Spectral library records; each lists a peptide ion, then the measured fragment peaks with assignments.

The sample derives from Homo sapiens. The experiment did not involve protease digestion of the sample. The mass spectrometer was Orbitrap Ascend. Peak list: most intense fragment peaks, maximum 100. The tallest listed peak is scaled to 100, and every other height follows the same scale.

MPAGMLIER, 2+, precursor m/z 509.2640
BEGIN PEAKS
- 120.081 , 10
- 127.219 , 2
- 129.102 , 11
- 132.102 , 6
- 136.076 , 6
- 141.066 , 2
- 141.103 , 3
- 149.266 , 2
- 150.059 , 2
- 155.082 , 4
- 157.133 , 2
- 159.077 , 3
- 159.113 , 2
- 169.098 , 2
- 173.092 , 12
- 173.129 , 7
- 175.119 , 4 (y1)
- 179.096 , 2
- 181.098 , 3
- 185.165 , 3
- 187.108 , 4
- 187.144 , 2
- 197.129 , 3
- 201.087 , 10
- 201.107 , 4 (a2)
- 201.124 , 5
- 203.103 , 2
- 205.119 , 6
- 215.139 , 4
- 219.135 , 3
- 229.101 , 6 (b2)
- 229.118 , 2
- 233.151 , 2
- 233.165 , 6
- 235.504 , 2
- 242.150 , 3
- 243.109 , 3
- 243.134 , 3
- 260.143 , 2
- 281.100 , 4
- 286.140 , 4
- 286.174 , 2
- 300.139 , 3 (b3)
- 309.182 , 7
- 321.194 , 3
- 337.161 , 3
- 344.181 , 2
- 357.158 , 3 (b4)
- 378.151 , 13
- 382.214 , 2
- 390.170 , 2
- 405.746 , 7
- 420.739 , 3
- 488.200 , 3 (b5)
- 530.331 , 5 (y4)
- 537.276 , 4
- 568.301 , 3
- 629.212 , 3
- 634.237 , 3
- 641.382 , 6
- 672.341 , 3
- 675.404 , 10
- 676.381 , 8
- 682.334 , 4
- 700.341 , 4
- 718.393 , 24 (y6)
- 755.437 , 8
- 766.813 , 3
- 786.422 , 4
- 788.491 , 4
- 788.698 , 3
- 789.427 , 36 (y7)
- 796.394 , 3
- 799.446 , 3
- 816.460 , 7
- 885.472 , 7
- 886.483 , 100 (y8)
- 1017.499 , 21
END PEAKS
Conf.: 99%

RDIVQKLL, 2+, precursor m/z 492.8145
BEGIN PEAKS
- 110.072 , 2
- 120.081 , 5
- 129.102 , 25
- 129.108 , 2
- 132.102 , 2 (y1)
- 136.076 , 2
- 143.118 , 1
- 159.113 , 5
- 173.092 , 2
- 173.128 , 5
- 175.119 , 1
- 184.073 , 6
- 185.165 , 2
- 186.124 , 3
- 187.108 , 3
- 187.144 , 5
- 191.103 , 11
- 197.165 , 4
- 199.181 , 1
- 201.123 , 1 (int(DI-28))
- 214.118 , 1
- 215.140 , 4
- 217.082 , 1
- 223.096 , 1
- 229.119 , 2 (int(DI))
- 231.170 , 2
- 233.150 , 1
- 235.144 , 2
- 239.151 , 1
- 240.134 , 9
- 243.134 , 2
- 245.186 , 9 (y2)
- 249.124 , 2
- 249.160 , 2
- 251.126 , 2
- 258.109 , 1
- 258.145 , 1
- 263.139 , 2
- 265.141 , 1
- 265.164 , 2
- 272.136 , 4 (b2)
- 277.118 , 1
- 285.157 , 2
- 324.832 , 1
- 329.699 , 1
- 351.192 , 3
- 373.282 , 5 (y3)
- 385.219 , 5 (b3)
- 391.647 , 1
- 394.984 , 2
- 404.757 , 2
- 418.297 , 3
- 419.254 , 2
- 436.276 , 3
- 441.254 , 2
- 456.294 , 3 (a4)
- 469.811 , 4
- 471.220 , 3
- 475.200 , 1
- 483.808 , 3 (parent-18^2+)
- 484.288 , 22 (b4)
- 484.802 , 2
- 501.314 , 2
- 506.273 , 2
- 512.317 , 3
- 567.324 , 14
- 580.285 , 2
- 583.398 , 2
- 584.354 , 3 (a5)
- 595.324 , 2 (b5-17)
- 602.355 , 2
- 611.389 , 2
- 612.347 , 49 (b5)
- 616.487 , 1
- 629.373 , 17
- 652.417 , 3
- 680.410 , 27
- 682.269 , 2
- 698.404 , 5
- 699.399 , 3
- 708.394 , 2
- 723.416 , 4 (b6-17)
- 727.352 , 2
- 739.449 , 3
- 740.442 , 58 (b6)
- 743.443 , 2
- 765.500 , 10
- 767.050 , 2
- 770.438 , 4
- 773.452 , 4
- 793.492 , 21
- 798.388 , 8
- 825.530 , 23 (a7)
- 835.515 , 79 (b7-18)
- 853.526 , 79 (b7)
- 868.495 , 2
- 872.541 , 2
- 894.541 , 4
- 984.620 , 100 (parent)
- 1075.636 , 10
END PEAKS
Conf.: 99%

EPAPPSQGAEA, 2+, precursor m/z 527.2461
BEGIN PEAKS
- 110.071 , 4
- 126.055 , 3
- 129.066 , 4 (int(GA))
- 129.102 , 6
- 130.050 , 3
- 135.035 , 2
- 136.076 , 6
- 138.055 , 4
- 141.102 , 3
- 155.082 , 4
- 173.092 , 6
- 181.098 , 4
- 183.076 , 3
- 199.108 , 2 (a2)
- 201.087 , 100 (y2-18)
- 209.092 , 12 (b2-18)
- 219.098 , 5 (y2)
- 227.102 , 2 (b2)
- 252.134 , 5
- 254.149 , 3
- 258.108 , 6 (int(GAE))
- 266.150 , 2 (int(PAP))
- 272.125 , 2 (y3-18)
- 280.130 , 2 (b3-18)
- 282.146 , 7 (int(PPS))
- 298.140 , 2 (b3)
- 324.157 , 3
- 329.146 , 3 (y4-18)
- 335.171 , 2
- 336.162 , 7
- 345.166 , 7
- 347.158 , 2 (y4)
- 349.186 , 4
- 354.173 , 3
- 364.674 , 3
- 370.172 , 3 (int(PSQG))
- 377.182 , 7 (b4-18)
- 386.168 , 2 (int(QGAE))
- 392.193 , 5
- 395.192 , 3 (b4)
- 410.204 , 10 (int(PPSQ))
- 418.200 , 2
- 425.205 , 2
- 439.735 , 3
- 446.240 , 8
- 449.212 , 2
- 450.198 , 3
- 454.241 , 2
- 467.225 , 16 (int(PPSQG))
- 468.757 , 2
- 484.253 , 3
- 492.249 , 4 (b5)
- 510.268 , 4
- 518.768 , 4
- 520.253 , 3
- 521.237 , 5
- 538.263 , 26 (int(PPSQGA))
- 539.256 , 6
- 543.257 , 3
- 556.273 , 3
- 560.283 , 3
- 561.269 , 7 (b6-18)
- 570.252 , 3 (int(PSQGAE))
- 578.295 , 2 (int(PAPPSQ))
- 579.280 , 4 (b6)
- 593.278 , 4
- 596.270 , 4
- 609.298 , 5
- 639.310 , 2
- 641.286 , 4 (y7-18)
- 649.296 , 3
- 650.280 , 4
- 659.301 , 3 (y7)
- 667.305 , 39
- 671.318 , 5
- 689.325 , 6 (b7-18)
- 706.370 , 4
- 707.336 , 18 (b7)
- 719.269 , 6
- 728.332 , 5
- 737.798 , 2
- 738.345 , 7 (y8-18)
- 741.405 , 4
- 746.348 , 80 (b8-18)
- 756.354 , 18 (y8)
- 764.359 , 93 (b8)
- 795.362 , 3
- 796.352 , 3
- 799.374 , 3
- 800.356 , 2
- 807.403 , 14 (a9)
- 817.385 , 8 (b9-18)
- 818.374 , 6 (b9-17)
- 834.461 , 4
- 835.395 , 83 (b9)
- 835.491 , 4
- 850.383 , 3
- 851.347 , 3
- 963.500 , 8
- 964.436 , 20 (b10)
END PEAKS
Conf.: 99%